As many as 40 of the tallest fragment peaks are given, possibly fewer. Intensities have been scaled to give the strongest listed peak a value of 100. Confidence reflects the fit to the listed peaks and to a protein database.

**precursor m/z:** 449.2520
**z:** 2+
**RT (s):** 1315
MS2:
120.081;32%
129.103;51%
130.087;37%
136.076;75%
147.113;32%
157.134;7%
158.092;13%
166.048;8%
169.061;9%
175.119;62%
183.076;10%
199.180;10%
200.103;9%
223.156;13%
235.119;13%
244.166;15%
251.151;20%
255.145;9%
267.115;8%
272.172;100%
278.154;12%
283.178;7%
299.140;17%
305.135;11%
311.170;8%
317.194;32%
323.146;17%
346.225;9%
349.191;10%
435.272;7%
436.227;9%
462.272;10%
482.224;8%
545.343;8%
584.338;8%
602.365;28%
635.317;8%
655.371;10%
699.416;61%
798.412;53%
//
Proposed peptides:
1) GQHLIAMK - firm
Chemical formula: C39H68N12O10S
Monoisotopic mass: 896.4902 Da
Precursor error: -0.8 ppm
Intensity explained: 25%
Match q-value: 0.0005
From protein: Universal stress protein E (uspE, B4ETT2)
Taxon: Proteus mirabilis
Identified fragments:
129.103 → y1-18
130.087 → y1-17
147.113 → y1
158.092 → a2
169.061 → b2-17
278.154 → y2
305.135 → b3-18
323.146 → b3
349.191 → y3
436.227 → b4
462.272 → y4

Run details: Species in the dataset: Candida albicans and Proteus mirabilis HI4320. Recorded for this sample: strain: HI4320; medium: KBM cell culture medium; treatment: none (unconditioned medium); time: 5 h. The enzyme used for digestion was trypsin. Mass spectrometer: Q Exactive HF.